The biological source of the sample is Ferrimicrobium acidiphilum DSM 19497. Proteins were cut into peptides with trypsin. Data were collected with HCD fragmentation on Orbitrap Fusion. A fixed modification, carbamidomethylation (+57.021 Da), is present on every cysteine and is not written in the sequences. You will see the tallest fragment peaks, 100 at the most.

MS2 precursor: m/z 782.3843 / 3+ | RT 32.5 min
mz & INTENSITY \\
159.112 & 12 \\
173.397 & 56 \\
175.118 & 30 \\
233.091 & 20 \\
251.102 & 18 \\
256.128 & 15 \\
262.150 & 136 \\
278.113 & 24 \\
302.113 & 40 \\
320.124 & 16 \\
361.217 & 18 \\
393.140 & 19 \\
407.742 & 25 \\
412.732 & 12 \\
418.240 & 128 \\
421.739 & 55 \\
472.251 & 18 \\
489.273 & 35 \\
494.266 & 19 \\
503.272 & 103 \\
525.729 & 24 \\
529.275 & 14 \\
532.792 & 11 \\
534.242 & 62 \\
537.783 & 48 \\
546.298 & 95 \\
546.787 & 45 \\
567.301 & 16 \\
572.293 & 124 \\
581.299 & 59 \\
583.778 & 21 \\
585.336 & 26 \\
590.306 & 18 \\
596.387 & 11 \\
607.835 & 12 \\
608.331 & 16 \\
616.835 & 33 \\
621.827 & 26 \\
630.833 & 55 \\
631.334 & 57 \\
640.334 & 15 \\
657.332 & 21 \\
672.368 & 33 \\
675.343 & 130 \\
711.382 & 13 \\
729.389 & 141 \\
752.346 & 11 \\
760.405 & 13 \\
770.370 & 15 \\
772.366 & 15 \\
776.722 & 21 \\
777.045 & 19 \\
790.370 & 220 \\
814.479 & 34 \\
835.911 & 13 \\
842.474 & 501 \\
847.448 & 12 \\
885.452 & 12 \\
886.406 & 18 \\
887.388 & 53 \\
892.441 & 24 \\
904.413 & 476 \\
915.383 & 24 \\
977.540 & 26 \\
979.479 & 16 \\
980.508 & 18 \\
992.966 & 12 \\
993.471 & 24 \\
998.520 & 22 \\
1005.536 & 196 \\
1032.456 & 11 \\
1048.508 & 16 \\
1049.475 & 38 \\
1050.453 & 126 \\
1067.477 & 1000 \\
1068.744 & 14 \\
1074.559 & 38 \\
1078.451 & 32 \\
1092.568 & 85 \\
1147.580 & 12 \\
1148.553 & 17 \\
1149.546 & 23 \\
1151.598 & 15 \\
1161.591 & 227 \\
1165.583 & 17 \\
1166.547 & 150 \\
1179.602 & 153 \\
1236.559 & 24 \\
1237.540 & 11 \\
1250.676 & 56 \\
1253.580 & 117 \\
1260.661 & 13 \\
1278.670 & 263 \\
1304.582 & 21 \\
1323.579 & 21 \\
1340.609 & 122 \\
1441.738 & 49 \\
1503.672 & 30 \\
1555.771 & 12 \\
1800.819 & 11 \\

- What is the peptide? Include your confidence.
  LRSDLSGLYSSVYNDEQGVSR (prob. 0.99)

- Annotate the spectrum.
  175.118 y1; 262.150 y2; 361.217 y3; 418.240 y4; 546.298 y5; 675.343 y6; 790.370 y7; 904.413 y8; 1067.477 y9; 534.242 y9²⁺; 1166.547 y10; 583.778 y10²⁺; 1253.580 y11; 1340.609 y12; 1503.672 y13; 752.346 y13²⁺; 472.251 b4; 585.336 b5; 672.368 b6; 729.389 b7; 842.474 b8; 421.739 b8²⁺; 1005.536 b9; 503.272 b9²⁺; 1092.568 b10; 546.787 b10²⁺; 1179.602 b11; 590.306 b11²⁺; 1278.670 b12; 1441.738 b13; 1555.771 b14; 835.911 b15²⁺; 992.966 b18²⁺; 529.275 y5-NH3; 657.332 y6-H2O; 772.366 y7-H2O; 886.406 y8-H2O; 887.388 y8-NH3; 1049.475 y9-H2O; 1050.453 y9-NH3; 525.729 y9-NH3²⁺; 1236.559 y11-NH3; 1323.579 y12-NH3; 711.382 b7-H2O; 412.732 b8-H2O²⁺; 494.266 b9-H2O²⁺; 1074.559 b10-H2O; 537.783 b10-H2O²⁺; 1161.591 b11-H2O; 581.299 b11-H2O²⁺; 1260.661 b12-H2O; 630.833 b12-H2O²⁺; 814.479 a8; 977.540 a9; 1250.676 a12; 233.091 internal YS-H2O; 251.102 internal YS; 278.113 internal YN; 393.140 internal YND; 631.334 b12-H2O²⁺ 13C; 993.471 b18²⁺ 13C

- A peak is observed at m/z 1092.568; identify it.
  mz=1092.568; ion=b10; description=the first 10 residues (LRSDLSGLYS), charge 1+